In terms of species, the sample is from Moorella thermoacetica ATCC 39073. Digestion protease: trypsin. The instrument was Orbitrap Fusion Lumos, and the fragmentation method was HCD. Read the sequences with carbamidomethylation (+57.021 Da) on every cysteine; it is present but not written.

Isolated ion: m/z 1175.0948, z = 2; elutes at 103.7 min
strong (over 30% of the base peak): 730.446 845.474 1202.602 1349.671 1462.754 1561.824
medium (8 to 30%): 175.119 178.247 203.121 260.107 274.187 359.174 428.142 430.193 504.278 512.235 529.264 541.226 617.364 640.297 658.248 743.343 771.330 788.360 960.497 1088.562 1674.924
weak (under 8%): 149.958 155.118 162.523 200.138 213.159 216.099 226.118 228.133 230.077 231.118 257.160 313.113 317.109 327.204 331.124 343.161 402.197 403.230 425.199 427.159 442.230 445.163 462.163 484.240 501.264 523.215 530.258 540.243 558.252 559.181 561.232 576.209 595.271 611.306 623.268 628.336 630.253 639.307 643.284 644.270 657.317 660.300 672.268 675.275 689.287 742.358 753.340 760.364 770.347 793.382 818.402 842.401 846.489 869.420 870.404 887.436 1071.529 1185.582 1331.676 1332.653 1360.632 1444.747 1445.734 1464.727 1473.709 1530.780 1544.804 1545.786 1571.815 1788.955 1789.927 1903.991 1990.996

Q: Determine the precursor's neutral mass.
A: Taking the proton mass 1.00728 off the m/z and then multiplying by 2 gives 2348.175 Da.

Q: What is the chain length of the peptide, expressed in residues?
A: Residues: 20.

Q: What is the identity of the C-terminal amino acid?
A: It is arginine (R).

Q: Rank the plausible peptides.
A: VMQSDNLVIFNQDDLITEVR [0.99]

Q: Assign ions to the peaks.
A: {"175.119": "y1", "200.138": "internal NL-CO", "203.121": "a2", "213.159": "internal LV", "216.099": "internal QS", "228.133": "internal NL", "230.077": "internal DN", "231.118": "b2", "257.160": "y2-NH3", "260.107": "internal MQ", "274.187": "y2", "313.113": "internal QSD-H2O", "317.109": "internal SDN", "327.204": "internal NLV", "331.124": "internal QSD", "343.161": "internal DNL", "359.174": "b3", "403.230": "y3", "430.193": "internal SDNL", "442.230": "internal DNLV", "462.163": "internal MQSD", "504.278": "y4", "561.232": "b5", "617.364": "y5", "658.248": "b6-NH3", "675.275": "b6", "730.446": "y6", "760.364": "a7", "770.347": "b7-H2O", "771.330": "b7-NH3", "788.360": "b7", "845.474": "y7", "869.420": "b8-H2O", "870.404": "b8-NH3", "887.436": "b8", "960.497": "y8", "1071.529": "y9-NH3", "1088.562": "y9", "1185.582": "y10-NH3", "1202.602": "y10", "1331.676": "y11-H2O", "1332.653": "y11-NH3", "1349.671": "y11", "1444.747": "y12-H2O", "1445.734": "y12-NH3", "1462.754": "y12", "1544.804": "y13-NH3", "1561.824": "y13", "1674.924": "y14", "1788.955": "y15", "1903.991": "y16", "1990.996": "y17"}

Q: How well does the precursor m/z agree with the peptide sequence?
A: The error is +2.9 ppm, given a calculated m/z of 1175.0914.

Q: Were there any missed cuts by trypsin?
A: No.

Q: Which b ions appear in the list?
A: b2, b3, b5, b6, b7 and b8.

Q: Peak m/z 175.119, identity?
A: For m/z 175.119, the assignment is y1: the last residue (R), charge 1+.